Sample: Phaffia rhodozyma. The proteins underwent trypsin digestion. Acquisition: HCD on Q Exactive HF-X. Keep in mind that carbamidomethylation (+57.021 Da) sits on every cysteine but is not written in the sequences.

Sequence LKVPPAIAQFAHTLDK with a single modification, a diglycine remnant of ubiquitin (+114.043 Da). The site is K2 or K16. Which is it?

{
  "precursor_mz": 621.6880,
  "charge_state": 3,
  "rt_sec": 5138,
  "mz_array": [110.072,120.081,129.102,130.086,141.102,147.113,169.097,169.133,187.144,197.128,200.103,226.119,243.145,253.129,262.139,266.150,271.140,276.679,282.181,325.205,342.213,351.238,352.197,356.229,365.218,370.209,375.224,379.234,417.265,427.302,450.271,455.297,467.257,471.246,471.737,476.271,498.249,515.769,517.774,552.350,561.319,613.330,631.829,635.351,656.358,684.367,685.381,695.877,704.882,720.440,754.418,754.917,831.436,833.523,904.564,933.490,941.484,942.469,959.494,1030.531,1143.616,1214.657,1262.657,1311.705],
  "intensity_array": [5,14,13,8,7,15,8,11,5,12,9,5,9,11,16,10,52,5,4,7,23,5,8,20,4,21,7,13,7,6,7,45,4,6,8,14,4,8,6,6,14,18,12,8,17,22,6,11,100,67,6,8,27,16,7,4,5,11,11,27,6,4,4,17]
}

The modification lies on K2, hence LK[GG]VPPAIAQFAHTLDK. There is a fit between b3 at 455.297, y13²⁺ at 704.882 and b6 at 720.440 and K2, and none between b3 at 455.297, y13²⁺ at 704.882 and b6 at 720.440 and K16.

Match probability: 98%
Assigned peaks: 110.072: imm(H) | 120.081: imm(F) | 129.102: y1-H2O | 130.086: y1-NH3 | 141.102: internal PA-CO | 147.113: y1 | 169.097: internal PA | 169.133: internal VP-CO | 197.128: internal VP | 200.103: internal AQ | 262.139: y2 | 266.150: internal PPA | 276.679: b4²⁺ | 282.181: internal PAI | 325.205: b5²⁺ | 342.213: internal K[GG]V | 352.197: internal HTL | 356.229: b2 | 365.218: internal VPPA | 375.224: y3 | 379.234: internal PPAI | 417.265: b7²⁺ | 427.302: a3 | 450.271: internal PPAIA | 455.297: b3 | 471.246: y8-H2O²⁺ | 471.737: y8-NH3²⁺ | 476.271: y4 | 515.769: y9²⁺ | 552.350: b4 | 613.330: y5 | 656.358: y12²⁺ | 684.367: y6 | 695.877: y13-H2O²⁺ | 704.882: y13²⁺ | 720.440: b6 | 754.418: y14²⁺ | 754.917: y14²⁺ isotope | 831.436: y7 | 833.523: b7 | 904.564: b8 | 941.484: y8-H2O | 942.469: y8-NH3 | 959.494: y8 | 1030.531: y9 | 1143.616: y10 | 1214.657: y11 | 1311.705: y12